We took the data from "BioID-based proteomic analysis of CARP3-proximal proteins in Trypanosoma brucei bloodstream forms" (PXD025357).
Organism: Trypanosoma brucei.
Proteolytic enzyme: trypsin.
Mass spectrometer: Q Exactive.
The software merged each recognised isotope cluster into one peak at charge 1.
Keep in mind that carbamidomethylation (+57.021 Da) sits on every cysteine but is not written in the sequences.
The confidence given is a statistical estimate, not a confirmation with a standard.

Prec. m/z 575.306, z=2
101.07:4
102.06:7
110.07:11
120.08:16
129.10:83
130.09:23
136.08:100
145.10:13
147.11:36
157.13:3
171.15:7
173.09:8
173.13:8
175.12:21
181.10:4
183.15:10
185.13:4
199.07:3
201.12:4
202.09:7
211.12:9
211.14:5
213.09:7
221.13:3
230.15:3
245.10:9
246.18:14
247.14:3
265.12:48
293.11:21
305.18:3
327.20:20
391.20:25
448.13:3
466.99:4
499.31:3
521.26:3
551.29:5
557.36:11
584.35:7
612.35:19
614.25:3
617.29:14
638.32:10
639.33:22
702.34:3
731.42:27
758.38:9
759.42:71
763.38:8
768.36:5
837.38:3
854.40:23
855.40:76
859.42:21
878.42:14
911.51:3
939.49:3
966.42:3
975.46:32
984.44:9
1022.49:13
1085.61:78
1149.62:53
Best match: ARPSTVFPM(+15.99)K
Assignment confidence: 90%
Chemical formula: C51H84N14O14S
Explained intensity: 31%
Peak annotations:
m/z 120.08: imm F
m/z 129.10: y1-H2O
m/z 130.09: y1-NH3
m/z 147.11: y1
m/z 211.12: b2-NH3
m/z 230.15: y2-CH4SO
m/z 327.20: y3-CH4SO
m/z 391.20: y3
m/z 584.35: a6
m/z 612.35: b6
m/z 731.42: a7
m/z 759.42: b7